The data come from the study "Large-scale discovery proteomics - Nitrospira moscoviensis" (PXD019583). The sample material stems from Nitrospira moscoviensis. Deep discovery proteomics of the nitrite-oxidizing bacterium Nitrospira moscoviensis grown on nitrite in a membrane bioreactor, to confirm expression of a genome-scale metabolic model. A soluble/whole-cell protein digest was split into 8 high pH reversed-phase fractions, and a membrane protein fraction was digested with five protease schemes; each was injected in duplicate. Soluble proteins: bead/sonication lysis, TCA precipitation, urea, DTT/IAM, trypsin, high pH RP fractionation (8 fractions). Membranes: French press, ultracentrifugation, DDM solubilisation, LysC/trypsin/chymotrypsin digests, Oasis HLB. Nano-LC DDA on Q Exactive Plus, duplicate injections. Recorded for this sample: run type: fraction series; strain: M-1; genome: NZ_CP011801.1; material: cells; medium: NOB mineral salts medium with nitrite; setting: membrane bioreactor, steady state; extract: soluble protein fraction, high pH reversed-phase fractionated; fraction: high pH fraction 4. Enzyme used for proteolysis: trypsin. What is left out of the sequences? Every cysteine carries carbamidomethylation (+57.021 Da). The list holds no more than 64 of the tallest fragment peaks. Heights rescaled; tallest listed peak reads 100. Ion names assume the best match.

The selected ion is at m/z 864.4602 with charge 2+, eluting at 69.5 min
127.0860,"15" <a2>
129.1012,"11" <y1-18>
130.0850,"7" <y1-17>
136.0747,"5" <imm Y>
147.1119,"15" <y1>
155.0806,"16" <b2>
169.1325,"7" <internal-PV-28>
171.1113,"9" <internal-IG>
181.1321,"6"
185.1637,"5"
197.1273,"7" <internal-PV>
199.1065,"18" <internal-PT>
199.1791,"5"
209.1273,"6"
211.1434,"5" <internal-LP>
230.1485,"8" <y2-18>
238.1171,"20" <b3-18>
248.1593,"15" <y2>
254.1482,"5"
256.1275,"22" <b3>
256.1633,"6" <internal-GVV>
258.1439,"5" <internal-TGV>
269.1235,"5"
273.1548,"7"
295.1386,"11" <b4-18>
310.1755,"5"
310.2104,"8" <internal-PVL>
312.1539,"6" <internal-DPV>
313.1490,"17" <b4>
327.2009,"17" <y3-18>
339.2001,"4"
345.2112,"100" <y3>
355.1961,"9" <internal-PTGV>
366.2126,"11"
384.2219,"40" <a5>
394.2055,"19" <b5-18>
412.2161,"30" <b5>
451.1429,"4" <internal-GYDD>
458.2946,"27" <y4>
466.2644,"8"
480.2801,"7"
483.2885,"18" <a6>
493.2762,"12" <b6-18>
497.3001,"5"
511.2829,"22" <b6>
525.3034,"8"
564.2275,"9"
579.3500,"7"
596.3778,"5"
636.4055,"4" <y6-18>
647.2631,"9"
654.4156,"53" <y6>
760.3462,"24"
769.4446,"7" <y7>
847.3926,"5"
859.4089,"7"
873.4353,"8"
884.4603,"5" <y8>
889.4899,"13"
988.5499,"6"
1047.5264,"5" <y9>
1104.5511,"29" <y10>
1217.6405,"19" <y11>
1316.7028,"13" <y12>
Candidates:
* GPTGVVIGYDDPVLPTK (confidence 99%)
Modifications: none
Molecular formula: C79H126N18O25
Calculated monoisotopic mass: 1726.9142 Da
Error: -4.8 ppm
Matched intensity: 79%
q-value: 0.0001
Organism: Nitrospira moscoviensis
Measured neutral mass: 1726.906 Da
Order taken from the database: G1-P2, P12-V13